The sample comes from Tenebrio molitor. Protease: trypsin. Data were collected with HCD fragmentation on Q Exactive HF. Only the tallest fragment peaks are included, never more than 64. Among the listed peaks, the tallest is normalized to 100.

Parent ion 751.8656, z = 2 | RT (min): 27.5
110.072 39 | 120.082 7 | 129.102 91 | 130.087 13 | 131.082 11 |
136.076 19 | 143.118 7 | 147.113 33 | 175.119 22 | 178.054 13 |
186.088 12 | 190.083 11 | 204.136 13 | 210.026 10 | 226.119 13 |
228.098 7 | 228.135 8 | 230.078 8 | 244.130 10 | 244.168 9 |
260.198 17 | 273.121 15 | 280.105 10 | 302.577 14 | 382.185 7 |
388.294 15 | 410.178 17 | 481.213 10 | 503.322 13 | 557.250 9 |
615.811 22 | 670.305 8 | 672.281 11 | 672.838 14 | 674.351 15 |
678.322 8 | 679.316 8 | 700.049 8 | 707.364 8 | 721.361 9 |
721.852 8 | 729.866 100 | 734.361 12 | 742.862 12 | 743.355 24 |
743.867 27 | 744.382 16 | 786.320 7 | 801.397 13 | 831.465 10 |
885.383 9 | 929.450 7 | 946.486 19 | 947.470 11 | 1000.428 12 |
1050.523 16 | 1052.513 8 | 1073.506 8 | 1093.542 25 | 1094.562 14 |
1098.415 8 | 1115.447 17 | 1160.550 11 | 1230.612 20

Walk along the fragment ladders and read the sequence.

Precursor m/z 751.8656, charge 2+, neutral mass 1501.717 Da.

y-ion ladder, read starting at the C-terminus, from H2O plus a proton (19.018):
y1 147.113: +128.095 = K
y2 260.198: +113.085 = L/I
y3 388.294: +128.096 = K
y4 503.322: +115.028 = D
y ion 831.465: +328.143 = an unassigned stretch
y ion 946.486: +115.021 = D
y ion 1093.542: +147.056 = F
y ion 1230.612: +137.070 = H
How far from the last y ion to MH+? 272.11 = an unassigned stretch

Beginning at a proton (1.007), read the b ions from the N-terminus:
b ion 273.121: +272.114 = an unassigned stretch
b ion 410.178: +137.057 = H
b ion 557.250: +147.072 = F
b ion 672.281: +115.031 = D
b ion 786.320: +114.039 = N
b ion 885.383: +99.063 = V
b ion 1000.428: +115.045 = D
b ion 1115.447: +115.019 = D
From: last b ion; to: whole peptide (MH+ - H2O); difference: 369.27 = an unassigned stretch

Partial sequence: {272.114}HFDNVDDKLK. Mass does not tell L from I, so L stands for either.

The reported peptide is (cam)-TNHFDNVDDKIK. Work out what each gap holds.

The gap of 272.114 is (cam)-TN, calculated 272.112.
Peptide mass: 1501.716 Da (calculated).

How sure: 0.85
Peak labels: 110.072 imm. H; 120.082 imm. F; 129.102 y1-H2O; 130.087 y1-NH3; 131.082 a1; 147.113 y1; 230.078 DN internal; 244.130 DK internal; 260.198 y2; 273.121 b2; 382.185 a3; 388.294 y3; 410.178 b3; 503.322 y4; 557.250 b4; 615.811 y10++; 670.305 b11-NH3++; 672.281 b5; 672.838 y11++; 742.862 parent-H2O++; 743.355 parent-NH3++; 786.320 b6; 831.465 y7; 885.383 b7; 929.450 y8-NH3; 946.486 y8; 1000.428 b8; 1093.542 y9; 1098.415 b9-NH3; 1115.447 b9; 1230.612 y10